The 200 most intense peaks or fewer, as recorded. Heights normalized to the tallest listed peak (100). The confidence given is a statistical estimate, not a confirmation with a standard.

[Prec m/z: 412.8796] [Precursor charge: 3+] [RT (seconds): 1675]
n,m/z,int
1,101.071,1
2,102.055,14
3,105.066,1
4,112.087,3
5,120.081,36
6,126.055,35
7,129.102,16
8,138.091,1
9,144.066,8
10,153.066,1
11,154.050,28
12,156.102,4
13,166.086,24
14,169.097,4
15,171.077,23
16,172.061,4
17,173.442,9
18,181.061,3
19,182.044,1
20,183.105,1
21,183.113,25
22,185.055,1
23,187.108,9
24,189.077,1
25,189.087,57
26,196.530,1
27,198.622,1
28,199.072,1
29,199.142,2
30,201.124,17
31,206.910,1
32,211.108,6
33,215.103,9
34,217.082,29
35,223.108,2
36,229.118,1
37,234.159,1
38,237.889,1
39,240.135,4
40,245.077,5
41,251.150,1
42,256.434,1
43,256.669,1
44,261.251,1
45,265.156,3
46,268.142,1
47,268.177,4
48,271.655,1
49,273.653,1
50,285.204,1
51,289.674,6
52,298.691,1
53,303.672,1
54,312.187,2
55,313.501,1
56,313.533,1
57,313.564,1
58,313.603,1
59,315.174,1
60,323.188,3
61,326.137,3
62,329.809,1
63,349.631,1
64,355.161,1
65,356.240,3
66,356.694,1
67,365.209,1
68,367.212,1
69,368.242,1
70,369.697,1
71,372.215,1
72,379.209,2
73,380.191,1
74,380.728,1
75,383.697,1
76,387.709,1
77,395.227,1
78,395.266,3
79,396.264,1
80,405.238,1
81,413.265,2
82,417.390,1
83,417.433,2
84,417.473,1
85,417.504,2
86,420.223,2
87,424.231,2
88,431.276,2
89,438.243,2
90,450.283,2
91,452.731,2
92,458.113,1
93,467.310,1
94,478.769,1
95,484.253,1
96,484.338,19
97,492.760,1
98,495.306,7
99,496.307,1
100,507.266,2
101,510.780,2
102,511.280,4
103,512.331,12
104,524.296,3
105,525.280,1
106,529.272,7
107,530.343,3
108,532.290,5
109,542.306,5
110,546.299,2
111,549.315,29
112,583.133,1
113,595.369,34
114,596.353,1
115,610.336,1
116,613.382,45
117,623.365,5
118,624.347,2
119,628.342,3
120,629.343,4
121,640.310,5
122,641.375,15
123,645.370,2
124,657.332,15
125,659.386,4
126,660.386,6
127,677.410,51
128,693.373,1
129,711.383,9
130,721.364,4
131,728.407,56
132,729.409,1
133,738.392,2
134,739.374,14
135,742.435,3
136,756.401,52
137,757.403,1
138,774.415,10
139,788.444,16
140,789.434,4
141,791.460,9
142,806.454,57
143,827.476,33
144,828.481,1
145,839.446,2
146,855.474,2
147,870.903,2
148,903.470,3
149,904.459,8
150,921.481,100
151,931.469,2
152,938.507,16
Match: SEVDEKRQVF (confident, 99%)
PTMs: none | Molecular formula: C53H85N15O19 | Calculated monoisotopic mass: 1235.6146 Da | Matched intensity: 40% | Backbone bonds with an ion: 7 of 9 | From protein: Dystonin (DST, Q03001) | Protein's organism: Homo sapiens | Precursor neutral mass: 1235.617 Da
Interpreted peaks: 101.071 = imm Q; 102.055 = imm E; 112.087 = imm R-NH3; 120.081 = imm F; 166.086 = y1; 189.087 = a2; 199.072 = b2-H2O; 217.082 = b2; 265.156 = y2; 413.265 = internal KRQ; 452.731 = y7-NH3++; 510.780 = y8++; 512.331 = internal KRQV; 529.272 = internal DEKR; 532.290 = y4-NH3; 542.306 = internal EKRQ; 549.315 = y4; 660.386 = y5-NH3; 677.410 = y5; 788.444 = y6-H2O; 789.434 = y6-NH3; 806.454 = y6; 903.470 = y7-H2O; 904.459 = y7-NH3; 921.481 = y7

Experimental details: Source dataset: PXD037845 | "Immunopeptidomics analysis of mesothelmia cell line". The sample analysed here came from Homo sapiens. Peptides analyzed as is, no protease digest. Analysis was carried out on Orbitrap Fusion.